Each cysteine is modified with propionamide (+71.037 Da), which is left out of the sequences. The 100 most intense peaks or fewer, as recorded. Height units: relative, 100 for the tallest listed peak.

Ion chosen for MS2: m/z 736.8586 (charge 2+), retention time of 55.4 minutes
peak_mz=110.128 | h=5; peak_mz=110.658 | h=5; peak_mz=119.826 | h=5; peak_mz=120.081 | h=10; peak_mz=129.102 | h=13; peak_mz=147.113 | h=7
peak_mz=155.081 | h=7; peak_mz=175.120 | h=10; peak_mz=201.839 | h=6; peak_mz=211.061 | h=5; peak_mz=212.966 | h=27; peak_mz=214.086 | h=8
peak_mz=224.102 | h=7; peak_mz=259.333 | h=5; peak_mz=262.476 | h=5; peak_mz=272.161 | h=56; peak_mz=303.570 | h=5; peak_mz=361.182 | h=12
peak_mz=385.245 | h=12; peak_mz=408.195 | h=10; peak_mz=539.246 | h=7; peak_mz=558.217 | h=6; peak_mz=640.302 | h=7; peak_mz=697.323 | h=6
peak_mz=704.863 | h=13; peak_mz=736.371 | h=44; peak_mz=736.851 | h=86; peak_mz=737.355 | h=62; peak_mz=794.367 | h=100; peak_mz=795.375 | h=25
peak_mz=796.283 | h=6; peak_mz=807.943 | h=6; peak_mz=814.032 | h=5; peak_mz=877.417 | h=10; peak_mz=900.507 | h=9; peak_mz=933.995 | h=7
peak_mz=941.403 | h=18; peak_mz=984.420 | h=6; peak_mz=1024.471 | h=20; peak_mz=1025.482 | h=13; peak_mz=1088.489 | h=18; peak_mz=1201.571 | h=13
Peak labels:
147.113,y1
539.246,y4
640.302,y5
697.323,y6
794.367,y7
941.403,y8
1088.489,y9
1201.571,y10
272.161,b3
385.245,b4
129.102,y1-H2O
704.863,precursor-CH4SO 2+
155.081,internal-PG
408.195,internal-IFM(ox)
120.081,immonium F
795.375,y7 isotope
ID: TGIIFM(ox)PGTTQM(diox)K
Posterior probability: 0.85
Monoisotopic mass: 1471.7051 Da; Precursor mass error: -1.7 ppm; Matched intensity: 46%; Cleavages seen: 8 of 12; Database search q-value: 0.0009; Source protein: Acyl-coenzyme A synthetase ACSM1, mitochondrial (ACSM1, Q9BEA2); Measured neutral mass: 1471.703 Da; Residues the ladder does not order: T1-I3, T10-M12

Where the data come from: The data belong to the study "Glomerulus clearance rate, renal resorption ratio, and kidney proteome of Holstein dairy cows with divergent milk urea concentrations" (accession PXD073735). The sample was obtained from Bos taurus. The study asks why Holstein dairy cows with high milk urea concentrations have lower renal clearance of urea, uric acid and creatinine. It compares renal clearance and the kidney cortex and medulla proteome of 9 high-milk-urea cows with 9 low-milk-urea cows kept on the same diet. Conditions of this sample: strain: German Holstein; material: kidney cortex and medulla; medium: total mixed ration, 15% crude protein. The proteins were cleaved with trypsin. Data were collected on Q Exactive HF.